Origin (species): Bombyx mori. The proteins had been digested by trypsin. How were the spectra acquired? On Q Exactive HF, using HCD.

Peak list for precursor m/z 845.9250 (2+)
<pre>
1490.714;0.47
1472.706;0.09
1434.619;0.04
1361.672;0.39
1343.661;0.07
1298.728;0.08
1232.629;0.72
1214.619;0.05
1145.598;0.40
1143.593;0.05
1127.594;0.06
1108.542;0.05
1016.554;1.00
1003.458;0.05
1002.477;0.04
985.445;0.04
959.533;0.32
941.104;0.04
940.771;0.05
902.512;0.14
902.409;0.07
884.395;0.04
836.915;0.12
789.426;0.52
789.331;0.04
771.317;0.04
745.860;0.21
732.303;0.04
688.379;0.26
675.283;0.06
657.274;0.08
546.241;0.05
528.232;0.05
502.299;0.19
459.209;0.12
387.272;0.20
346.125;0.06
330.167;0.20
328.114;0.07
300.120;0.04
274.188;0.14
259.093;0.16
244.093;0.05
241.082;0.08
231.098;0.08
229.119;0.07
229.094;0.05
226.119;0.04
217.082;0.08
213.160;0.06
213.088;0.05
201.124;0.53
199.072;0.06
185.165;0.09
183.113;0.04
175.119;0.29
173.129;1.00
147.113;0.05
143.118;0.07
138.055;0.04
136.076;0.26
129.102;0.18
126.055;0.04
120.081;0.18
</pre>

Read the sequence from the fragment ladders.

From precursor m/z 845.9250 and charge 2+, the neutral mass comes to 1689.835 Da.

The y-ion series, read from the C-terminus, with a start of 19.018 (water plus a proton):
y1 175.119: +156.101 = R
y2 274.188: +99.069 = V
y3 387.272: +113.084 = L/I
y4 502.299: +115.027 = D
y5 688.379: +186.080 = W
y6 789.426: +101.047 = T
y7 902.512: +113.086 = L/I
y8 959.533: +57.021 = G
y9 1016.554: +57.021 = G
y10 1145.598: +129.044 = E
y11 1232.629: +87.031 = S
y12 1361.672: +129.043 = E
y13 1490.714: +129.042 = E
Remaining mass between the last y ion and MH+: 200.13 = possibly L/I + S, or T + V (order not shown)

b-ion series, N-terminus onward, starting at 1.007 (a proton):
b2 201.124: +200.117 = possibly L/I + S, or T + V (order not shown)
b3 330.167: +129.043 = E
b4 459.209: +129.042 = E
b5 546.241: +87.032 = S
b6 675.283: +129.042 = E
b7 732.303: +57.020 = G
b8 789.331: +57.028 = G
b9 902.409: +113.078 = L/I
b10 1003.458: +101.049 = T

What the steps support is [gap 200.117]EESEGGLTWDLVR; they leave the rest open. Leu and Ile weigh the same, so both are written L.

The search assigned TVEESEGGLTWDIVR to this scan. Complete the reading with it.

TV accounts for the 200.117 gap (calc. 200.116).
Its calculated mass is 1689.821 Da, and the precursor gives 1689.835.

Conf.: high, 99%
Labelled peaks:
175.12: y1
274.19: y2
387.27: y3
502.30: y4
688.38: y5
789.43: y6
902.51: y7
959.53: y8
1016.55: y9
1145.60: y10
1232.63: y11
1361.67: y12
1490.71: y13
745.86: y13++
201.12: b2
330.17: b3
459.21: b4
546.24: b5
675.28: b6
732.30: b7
789.33: b8
902.41: b9
1003.46: b10
1127.59: y10-H2O
1214.62: y11-H2O
1343.66: y12-H2O
1472.71: y13-H2O
183.11: b2-H2O
528.23: b5-H2O
657.27: b6-H2O
771.32: b8-H2O
884.40: b9-H2O
985.45: b10-H2O
173.13: a2
836.92: precursor-H2O++
185.17: int IV-CO
199.07: int ES-H2O
213.16: int IV
217.08: int ES
229.12: int VE
231.10: int EE-CO
241.08: int EE-H2O
244.09: int EGG
259.09: int EE
328.11: int EES-H2O
346.13: int EES